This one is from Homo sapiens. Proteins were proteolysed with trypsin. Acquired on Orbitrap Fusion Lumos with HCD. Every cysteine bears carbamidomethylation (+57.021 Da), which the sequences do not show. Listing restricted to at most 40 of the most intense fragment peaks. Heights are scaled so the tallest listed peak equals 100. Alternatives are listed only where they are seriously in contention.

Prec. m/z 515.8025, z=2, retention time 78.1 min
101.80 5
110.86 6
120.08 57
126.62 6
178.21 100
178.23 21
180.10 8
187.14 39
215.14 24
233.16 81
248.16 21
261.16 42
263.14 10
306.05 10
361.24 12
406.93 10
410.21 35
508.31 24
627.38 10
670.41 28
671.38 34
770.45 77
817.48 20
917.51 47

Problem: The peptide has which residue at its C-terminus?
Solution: Lysine [K].

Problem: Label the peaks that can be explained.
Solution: y2 248.16; y3 361.24; y4 508.31; y5 671.38; y6 770.45; y7 917.51; b2 261.16; a2 233.16; int. IT-CO 187.14; int. IT 215.14; int. VY 263.14; int. FVY 410.21; immonium F 120.08

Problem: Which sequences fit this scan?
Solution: IFVYFITK (99%)

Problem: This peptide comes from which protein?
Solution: E3 ubiquitin-protein ligase RNF213 (RNF213, Q63HN8), residues 3412 to 3419.

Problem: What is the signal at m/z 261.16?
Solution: The peak at m/z 261.16 belongs to b2, i.e. the first 2 residues (IF), charge 1+.

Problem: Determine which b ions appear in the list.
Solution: b2.